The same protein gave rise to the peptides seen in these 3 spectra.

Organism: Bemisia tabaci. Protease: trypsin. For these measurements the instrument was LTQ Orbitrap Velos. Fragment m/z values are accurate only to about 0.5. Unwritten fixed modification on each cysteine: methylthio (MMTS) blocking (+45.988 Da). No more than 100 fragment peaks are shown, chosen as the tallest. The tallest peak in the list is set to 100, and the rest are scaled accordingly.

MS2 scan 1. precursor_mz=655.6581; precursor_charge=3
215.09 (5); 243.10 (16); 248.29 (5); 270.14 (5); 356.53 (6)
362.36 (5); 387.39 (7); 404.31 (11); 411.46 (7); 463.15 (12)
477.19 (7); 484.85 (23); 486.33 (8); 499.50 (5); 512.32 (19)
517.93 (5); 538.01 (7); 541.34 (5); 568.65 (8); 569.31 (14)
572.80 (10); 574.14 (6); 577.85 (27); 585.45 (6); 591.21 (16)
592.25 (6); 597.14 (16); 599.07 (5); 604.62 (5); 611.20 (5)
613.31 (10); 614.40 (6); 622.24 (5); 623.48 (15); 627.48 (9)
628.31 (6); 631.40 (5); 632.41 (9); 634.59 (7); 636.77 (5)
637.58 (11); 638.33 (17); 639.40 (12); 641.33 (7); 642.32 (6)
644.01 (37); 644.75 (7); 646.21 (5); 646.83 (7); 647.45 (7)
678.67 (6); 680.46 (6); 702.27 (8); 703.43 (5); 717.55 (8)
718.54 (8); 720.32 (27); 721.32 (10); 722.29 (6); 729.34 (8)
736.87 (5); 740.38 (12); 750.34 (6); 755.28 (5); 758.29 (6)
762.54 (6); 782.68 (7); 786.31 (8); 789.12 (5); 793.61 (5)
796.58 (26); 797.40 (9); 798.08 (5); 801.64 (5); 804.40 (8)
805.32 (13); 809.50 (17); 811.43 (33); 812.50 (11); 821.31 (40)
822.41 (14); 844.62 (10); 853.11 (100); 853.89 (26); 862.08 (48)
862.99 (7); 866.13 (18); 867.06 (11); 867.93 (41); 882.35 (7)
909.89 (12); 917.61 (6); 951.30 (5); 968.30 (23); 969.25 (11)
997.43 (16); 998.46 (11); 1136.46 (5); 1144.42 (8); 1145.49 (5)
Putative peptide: LEIGVDLAWFTENNDTK
Estimated confidence: secure
Other possibilities: none found
Matched peaks:
mz,ion
215.09,a2
243.10,b2
477.19,y4
484.85,y8^2
512.32,b5
572.80,b10^2
577.85,y9^2
591.21,y5
592.25,y5 M+1
613.31,y10^2
623.48,b11^2
702.27,y6-18
703.43,y6-18 M+1
720.32,y6
721.32,y6 M+1
740.38,b7
805.32,y14^2
811.43,b8
812.50,b8 M+1
821.31,y7
822.41,y7 M+1
853.11,y15-18^2
862.08,y15^2
909.89,b16^2
968.30,y8
969.25,y8 M+1
997.43,b9
998.46,b9 M+1

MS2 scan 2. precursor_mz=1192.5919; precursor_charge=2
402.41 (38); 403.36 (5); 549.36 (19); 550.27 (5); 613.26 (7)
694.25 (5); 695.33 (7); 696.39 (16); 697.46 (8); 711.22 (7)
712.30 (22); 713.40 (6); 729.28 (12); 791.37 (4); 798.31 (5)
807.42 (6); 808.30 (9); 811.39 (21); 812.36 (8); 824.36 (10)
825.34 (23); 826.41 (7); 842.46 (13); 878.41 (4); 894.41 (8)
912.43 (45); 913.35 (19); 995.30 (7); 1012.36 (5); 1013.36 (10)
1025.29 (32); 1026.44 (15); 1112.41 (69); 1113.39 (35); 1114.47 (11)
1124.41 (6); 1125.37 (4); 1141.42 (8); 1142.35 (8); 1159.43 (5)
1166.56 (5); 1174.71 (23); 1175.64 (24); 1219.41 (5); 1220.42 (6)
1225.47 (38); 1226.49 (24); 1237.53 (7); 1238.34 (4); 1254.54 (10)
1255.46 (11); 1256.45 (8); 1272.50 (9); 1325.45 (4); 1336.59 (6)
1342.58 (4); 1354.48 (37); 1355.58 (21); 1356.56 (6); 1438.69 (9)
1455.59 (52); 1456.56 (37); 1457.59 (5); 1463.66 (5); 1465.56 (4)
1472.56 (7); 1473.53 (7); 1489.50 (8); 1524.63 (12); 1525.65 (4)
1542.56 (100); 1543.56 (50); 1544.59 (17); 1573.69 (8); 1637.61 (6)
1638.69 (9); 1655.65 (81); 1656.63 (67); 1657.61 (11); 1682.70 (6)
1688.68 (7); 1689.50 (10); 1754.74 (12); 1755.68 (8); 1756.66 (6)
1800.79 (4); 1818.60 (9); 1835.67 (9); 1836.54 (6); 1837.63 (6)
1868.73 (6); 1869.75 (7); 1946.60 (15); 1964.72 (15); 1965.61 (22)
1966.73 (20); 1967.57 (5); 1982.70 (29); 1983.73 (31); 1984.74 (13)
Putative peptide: WNTNNVLSTELSLTDFFPGTK
Estimated confidence: secure
Other possibilities: none found
Matched peaks:
mz,ion
402.41,y4 or b3
549.36,y5
550.27,y5 M+1
696.39,y6
697.46,y6 M+1
711.22,b6-18
712.30,b6-17
713.40,b6-17 M+1
729.28,b6
811.39,y7
812.36,y7 M+1
824.36,b7-18
825.34,b7-17
826.41,b7-17 M+1
842.46,b7
894.41,y8-18
912.43,y8
913.35,y8 M+1
1012.36,b9-18
1013.36,b9-17
1025.29,y9
1026.44,y9 M+1
1112.41,y10
1113.39,y10 M+1
1141.42,b10-18
1142.35,b10-17
1159.43,b10
1225.47,y11
1226.49,y11 M+1
1254.54,b11-18
1255.46,b11-17
1256.45,b11-17 M+1
1272.50,b11
1336.59,y12-18
1342.58,b12-17
1354.48,y12
1355.58,y12 M+1
1455.59,y13
1456.56,y13 M+1
1472.56,b13
1473.53,b13 M+1
1524.63,y14-18
1542.56,y14
1543.56,y14 M+1
1573.69,b14
1637.61,y15-18
1638.69,y15-17
1655.65,y15
1656.63,y15 M+1
1688.68,b15
1754.74,y16
1755.68,y16 M+1
1818.60,b16-17
1835.67,b16
1836.54,b16 M+1
1868.73,y17
1869.75,y17 M+1
1964.72,b17-18 or y18-18
1982.70,b17 or y18

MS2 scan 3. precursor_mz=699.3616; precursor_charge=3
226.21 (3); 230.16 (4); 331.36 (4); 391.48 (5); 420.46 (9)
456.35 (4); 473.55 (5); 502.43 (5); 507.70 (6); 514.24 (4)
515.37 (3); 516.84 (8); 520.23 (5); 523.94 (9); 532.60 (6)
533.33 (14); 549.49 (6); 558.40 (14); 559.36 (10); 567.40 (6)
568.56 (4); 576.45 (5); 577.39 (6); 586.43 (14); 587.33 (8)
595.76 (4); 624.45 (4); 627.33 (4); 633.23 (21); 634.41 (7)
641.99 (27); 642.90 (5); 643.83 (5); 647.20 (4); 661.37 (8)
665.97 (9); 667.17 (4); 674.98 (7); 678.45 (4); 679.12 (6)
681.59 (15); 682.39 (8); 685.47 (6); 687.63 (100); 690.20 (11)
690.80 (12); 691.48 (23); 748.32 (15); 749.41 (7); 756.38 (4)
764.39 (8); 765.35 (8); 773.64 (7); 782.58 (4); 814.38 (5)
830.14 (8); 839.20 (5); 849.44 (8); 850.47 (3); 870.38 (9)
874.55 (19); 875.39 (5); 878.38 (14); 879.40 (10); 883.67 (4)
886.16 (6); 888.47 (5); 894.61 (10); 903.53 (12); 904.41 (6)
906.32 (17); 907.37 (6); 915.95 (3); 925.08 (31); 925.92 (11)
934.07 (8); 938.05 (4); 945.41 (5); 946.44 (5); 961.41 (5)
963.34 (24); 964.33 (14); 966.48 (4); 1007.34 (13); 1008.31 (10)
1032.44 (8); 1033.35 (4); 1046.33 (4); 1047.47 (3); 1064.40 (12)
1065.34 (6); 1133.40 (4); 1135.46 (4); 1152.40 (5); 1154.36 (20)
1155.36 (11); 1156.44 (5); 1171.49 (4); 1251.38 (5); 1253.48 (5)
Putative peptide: TKTPTGVEFATGGTSQIESGK
Estimated confidence: probable
Other possibilities: none found
Matched peaks:
mz,ion
230.16,b2
516.84,b10^2
533.33,y5
567.40,b11^2
586.43,b6
595.76,b12^2
641.99,y13^2
661.37,y6
665.97,b14-18^2 or y20^3
748.32,y7
749.41,y7 M+1
814.38,b8
849.44,y8
850.47,y8 M+1
874.55,y18-18^2
894.61,b18-18^2
903.53,b18^2
906.32,y9
907.37,y9 M+1
925.08,y19-18^2
934.07,y19^2
961.41,b9
963.34,y10
964.33,y10 M+1
1032.44,b10
1033.35,b10 M+1
1064.40,y11
1065.34,y11 M+1
1133.40,b11
1135.46,y12

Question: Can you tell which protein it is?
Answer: Voltage-dependent anion-selective channel (BEMITA_LOCUS10829, A0A9P0G139).

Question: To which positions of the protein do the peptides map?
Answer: TKTPTGVEFATGGTSQIESGK (41-61), WNTNNVLSTELSLTDFFPGTK (83-103), LEIGVDLAWFTENNDTK (209-225).

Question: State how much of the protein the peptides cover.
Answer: The protein has 290 residues and they cover 59 of them (20%).